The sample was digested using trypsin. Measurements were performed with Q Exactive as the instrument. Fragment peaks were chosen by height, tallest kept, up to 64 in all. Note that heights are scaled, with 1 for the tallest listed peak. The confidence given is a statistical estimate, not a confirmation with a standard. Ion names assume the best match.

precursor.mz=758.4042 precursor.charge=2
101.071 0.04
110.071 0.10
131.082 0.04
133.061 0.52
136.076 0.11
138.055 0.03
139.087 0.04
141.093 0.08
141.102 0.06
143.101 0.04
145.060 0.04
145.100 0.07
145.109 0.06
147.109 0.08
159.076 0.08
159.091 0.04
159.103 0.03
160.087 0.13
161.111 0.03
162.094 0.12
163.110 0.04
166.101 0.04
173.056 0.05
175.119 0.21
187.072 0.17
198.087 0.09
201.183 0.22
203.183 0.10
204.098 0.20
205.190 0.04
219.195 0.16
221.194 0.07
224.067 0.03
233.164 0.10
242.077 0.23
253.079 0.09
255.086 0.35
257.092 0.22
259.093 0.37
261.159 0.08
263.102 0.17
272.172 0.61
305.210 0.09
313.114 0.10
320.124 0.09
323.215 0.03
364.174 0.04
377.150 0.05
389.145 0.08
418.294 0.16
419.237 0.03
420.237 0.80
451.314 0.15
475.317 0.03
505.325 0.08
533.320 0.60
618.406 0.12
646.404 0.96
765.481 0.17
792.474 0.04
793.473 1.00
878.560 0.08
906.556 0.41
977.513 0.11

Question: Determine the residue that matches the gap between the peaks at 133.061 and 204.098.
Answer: That is a gap of 71.037, so it matches alanine (A) (residue mass 71.037).

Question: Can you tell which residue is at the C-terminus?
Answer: N, that is, asparagine.

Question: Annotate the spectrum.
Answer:
* 133.061 = y1
* 204.098 = y2
* 420.237 = b1
* 533.320 = b2
* 646.404 = b3
* 793.473 = b4
* 906.556 = b5
* 187.072 = y2-17
* 505.325 = a2
* 618.406 = a3
* 765.481 = a4
* 878.560 = a5
* 131.082 = int(SA-28)
* 145.060 = int(GS)
* 159.076 = int(SA)
* 173.056 = int(DG)
* 233.164 = int(LF-28)
* 261.159 = int(LF)
* 263.102 = int(FD)
* 320.124 = int(FDG)
* 305.210 = intact tag

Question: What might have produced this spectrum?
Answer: {"(+304.21)-DILFLFDGSAN": "near certain, 99%"}